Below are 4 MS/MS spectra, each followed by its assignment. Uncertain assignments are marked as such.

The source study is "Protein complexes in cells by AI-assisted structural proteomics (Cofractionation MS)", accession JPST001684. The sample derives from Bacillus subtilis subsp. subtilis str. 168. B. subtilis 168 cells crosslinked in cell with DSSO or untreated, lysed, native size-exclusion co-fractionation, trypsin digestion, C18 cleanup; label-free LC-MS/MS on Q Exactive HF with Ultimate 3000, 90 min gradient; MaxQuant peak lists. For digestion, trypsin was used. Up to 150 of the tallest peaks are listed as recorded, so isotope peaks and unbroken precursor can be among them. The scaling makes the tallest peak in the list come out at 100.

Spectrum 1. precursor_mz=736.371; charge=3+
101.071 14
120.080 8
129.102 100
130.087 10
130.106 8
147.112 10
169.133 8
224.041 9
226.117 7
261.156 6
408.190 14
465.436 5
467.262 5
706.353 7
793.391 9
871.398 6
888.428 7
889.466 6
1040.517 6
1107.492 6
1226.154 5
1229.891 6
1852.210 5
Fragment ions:
y1 147.112
y2 261.156
y3 408.190
y6 706.353
y7 793.391
y10 1107.492
b8 888.428
y1-H2O 129.102
y1-NH3 130.087
b2-H2O 226.117
b8-NH3 871.398
Imm-Q 101.071
y1-H2O 13C 130.106
Peptide call: DKTSNITQLVADQSGQIM[+15.9949]NK
Conf.: strong, 90%
Close rivals: nothing close

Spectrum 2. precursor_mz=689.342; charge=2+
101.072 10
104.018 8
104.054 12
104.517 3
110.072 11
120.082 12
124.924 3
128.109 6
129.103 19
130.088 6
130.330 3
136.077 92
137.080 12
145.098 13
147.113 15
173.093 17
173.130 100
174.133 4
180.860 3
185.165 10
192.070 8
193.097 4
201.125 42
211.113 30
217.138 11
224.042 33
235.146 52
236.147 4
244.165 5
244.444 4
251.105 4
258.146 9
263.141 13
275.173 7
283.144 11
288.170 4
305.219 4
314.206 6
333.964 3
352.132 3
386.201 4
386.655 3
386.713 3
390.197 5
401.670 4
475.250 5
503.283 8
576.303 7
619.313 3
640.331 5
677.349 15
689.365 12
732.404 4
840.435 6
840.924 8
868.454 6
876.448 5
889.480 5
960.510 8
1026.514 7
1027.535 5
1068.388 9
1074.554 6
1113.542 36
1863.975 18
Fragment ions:
y1 147.113
y3 390.197
y4 503.283
y7 889.480
y8 960.510
y9 1074.554
b2 173.093
y1-H2O 129.103
y1-NH3 130.088
y2-H2O 258.146
a2 145.098
Imm-M 104.054
Peptide call: TAMNASLWINEK
Conf.: strong, 90%
Close rivals: nothing close

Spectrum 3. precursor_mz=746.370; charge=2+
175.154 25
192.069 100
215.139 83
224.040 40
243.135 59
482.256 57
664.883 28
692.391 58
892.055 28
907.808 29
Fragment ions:
y4 482.256
y6 692.391
b2 243.135
a2 215.139
Peptide call: IEDQEANPLYTAK
Conf.: strong, 90%
Close rivals: nothing close

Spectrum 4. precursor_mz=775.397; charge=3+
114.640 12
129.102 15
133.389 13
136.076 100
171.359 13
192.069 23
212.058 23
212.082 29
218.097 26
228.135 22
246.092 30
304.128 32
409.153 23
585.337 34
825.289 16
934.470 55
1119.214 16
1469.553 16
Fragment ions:
y5 585.337
y8 934.470
b2 246.092
b3 409.153
a2 218.097
internal-IN 228.135
Imm-Y 136.076
Peptide call: AC[+71.0371]YIINSAIEQIPHDPELAR
Conf.: weak, 60%
Close rivals: nothing close